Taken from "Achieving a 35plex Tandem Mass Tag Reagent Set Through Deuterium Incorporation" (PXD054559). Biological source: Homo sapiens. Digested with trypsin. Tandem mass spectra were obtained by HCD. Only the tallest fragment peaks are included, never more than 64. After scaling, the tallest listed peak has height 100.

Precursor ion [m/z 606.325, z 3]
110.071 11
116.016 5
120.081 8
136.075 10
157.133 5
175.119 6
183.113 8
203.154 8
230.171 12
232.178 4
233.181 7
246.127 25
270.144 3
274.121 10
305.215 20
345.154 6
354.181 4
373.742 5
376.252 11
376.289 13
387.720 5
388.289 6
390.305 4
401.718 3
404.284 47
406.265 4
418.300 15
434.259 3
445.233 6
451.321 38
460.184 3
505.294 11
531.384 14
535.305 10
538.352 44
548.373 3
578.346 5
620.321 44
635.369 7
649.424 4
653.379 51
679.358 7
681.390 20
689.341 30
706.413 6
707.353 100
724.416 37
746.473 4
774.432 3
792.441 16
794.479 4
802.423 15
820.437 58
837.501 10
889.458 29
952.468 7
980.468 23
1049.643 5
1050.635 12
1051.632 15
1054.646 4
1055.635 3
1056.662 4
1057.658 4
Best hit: (tmtpro)-AEDSIC(cam)LADSK(tmtpro)
Certainty: 99%
Alternatives: none found
Modified residues: a TMTpro tag on the N-terminus, carbamidomethylation on C6 and a TMTpro tag on K11
Chemical formula: C64[13C]14H131N15[15N]4O27S
Calculated monoisotopic mass: 1815.9534 Da
Cleavages seen: 10 of 10
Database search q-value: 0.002
Labelled peaks:
246.13 int(IC(cam)-CO)
274.12 int(IC(cam))
305.22 tag ion
376.25 b1
451.32 y1
460.18 int(C(cam)LAD)
505.29 b2
538.35 y2
620.32 b3
635.37 y3-H2O
653.38 y3
679.36 a4
689.34 b4-H2O
706.41 y4-H2O
707.35 b4
724.42 y4
792.44 a5
802.42 b5-H2O
820.44 b5
837.50 y5
952.47 a6
980.47 b6